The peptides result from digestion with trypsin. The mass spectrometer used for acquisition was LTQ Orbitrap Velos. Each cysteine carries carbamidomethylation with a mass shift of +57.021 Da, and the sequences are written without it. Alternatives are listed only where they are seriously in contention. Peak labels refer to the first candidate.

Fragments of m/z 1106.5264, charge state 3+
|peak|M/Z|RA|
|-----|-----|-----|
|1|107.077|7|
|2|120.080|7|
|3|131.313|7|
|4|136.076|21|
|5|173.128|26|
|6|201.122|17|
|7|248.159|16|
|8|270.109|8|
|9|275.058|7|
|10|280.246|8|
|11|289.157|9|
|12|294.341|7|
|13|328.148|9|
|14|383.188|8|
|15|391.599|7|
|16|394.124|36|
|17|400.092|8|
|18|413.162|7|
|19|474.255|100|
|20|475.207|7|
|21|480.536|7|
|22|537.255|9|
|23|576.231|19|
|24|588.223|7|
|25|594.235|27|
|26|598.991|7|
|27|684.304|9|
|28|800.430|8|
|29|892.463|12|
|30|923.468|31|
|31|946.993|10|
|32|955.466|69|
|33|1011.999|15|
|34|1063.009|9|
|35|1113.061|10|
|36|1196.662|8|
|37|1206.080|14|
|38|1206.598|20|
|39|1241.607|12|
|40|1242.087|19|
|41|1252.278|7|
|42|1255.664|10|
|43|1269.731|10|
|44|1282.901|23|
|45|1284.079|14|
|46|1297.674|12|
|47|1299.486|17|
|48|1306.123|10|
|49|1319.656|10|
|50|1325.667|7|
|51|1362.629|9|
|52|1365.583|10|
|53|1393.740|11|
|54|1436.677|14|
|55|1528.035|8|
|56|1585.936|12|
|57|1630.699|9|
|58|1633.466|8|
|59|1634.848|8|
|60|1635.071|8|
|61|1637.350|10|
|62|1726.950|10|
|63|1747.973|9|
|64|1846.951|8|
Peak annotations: 136.076 = Y immonium, 173.128 = a2, 201.122 = b2, 248.159 = y2, 270.109 = int PGD, 328.148 = int PET, 383.188 = int LPGD, 394.124 = int YDD, 474.255 = y4, 576.231 = b5-H2O, 594.235 = b5, 923.468 = y17-CH4SO++, 955.466 = y17++, 1011.999 = y18++, 1113.061 = y20++, 1206.080 = y22++, 1241.607 = y23++, 1306.123 = y24++, 1319.656 = y11
Proposed peptides: {"SLYDDIEAGETTLPGDAIHTM[+15.9949]IENLQPETK": "90%"}
Molecular formula: C142H225N35O54S
Error: -2.5 ppm
Matched intensity: 51%
Bond coverage: 11 of 29
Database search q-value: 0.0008
Measured neutral mass: 3316.557 Da